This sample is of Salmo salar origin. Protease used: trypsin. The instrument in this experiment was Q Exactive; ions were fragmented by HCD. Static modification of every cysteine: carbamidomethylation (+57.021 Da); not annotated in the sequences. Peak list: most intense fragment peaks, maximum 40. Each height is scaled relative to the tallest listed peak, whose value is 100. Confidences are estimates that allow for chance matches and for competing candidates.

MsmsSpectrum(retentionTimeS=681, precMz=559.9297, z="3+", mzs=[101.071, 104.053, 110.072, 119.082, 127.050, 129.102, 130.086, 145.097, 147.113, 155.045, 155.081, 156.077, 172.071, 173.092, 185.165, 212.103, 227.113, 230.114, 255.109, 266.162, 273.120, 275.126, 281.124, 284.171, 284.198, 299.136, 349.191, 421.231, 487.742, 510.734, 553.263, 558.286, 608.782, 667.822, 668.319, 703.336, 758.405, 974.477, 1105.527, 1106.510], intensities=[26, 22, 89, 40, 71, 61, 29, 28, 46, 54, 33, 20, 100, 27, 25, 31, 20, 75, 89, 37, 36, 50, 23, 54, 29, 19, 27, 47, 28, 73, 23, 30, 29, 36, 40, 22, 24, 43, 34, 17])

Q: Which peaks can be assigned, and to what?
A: 147.11 is y1 | 284.17 is y2 | 421.23 is y3 | 558.29 is y4 | 758.41 is y6 | 974.48 is y8 | 487.74 is y8++ | 1105.53 is y9 | 553.26 is y9++ | 667.82 is y11++ | 703.34 is y12++ | 172.07 is b2 | 273.12 is b3 | 129.10 is y1-H2O | 130.09 is y1-NH3 | 266.16 is y2-H2O | 608.78 is y10-NH3++ | 155.05 is b2-NH3 | 255.11 is b3-H2O | 145.10 is internal TA-CO | 155.08 is internal TA-H2O | 173.09 is internal TA | 212.10 is internal TQ-H2O | 230.11 is internal TQ | 275.13 is internal HH | 101.07 is Q immonium | 104.05 is M immonium | 110.07 is H immonium | 668.32 is y11++ iso1

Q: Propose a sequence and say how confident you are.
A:
1. GNTATQMSESLHHHK - 99%

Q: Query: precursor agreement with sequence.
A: The calculated value is m/z 559.9302, and the resulting error is -1.0 ppm.

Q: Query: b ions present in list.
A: b2 and b3.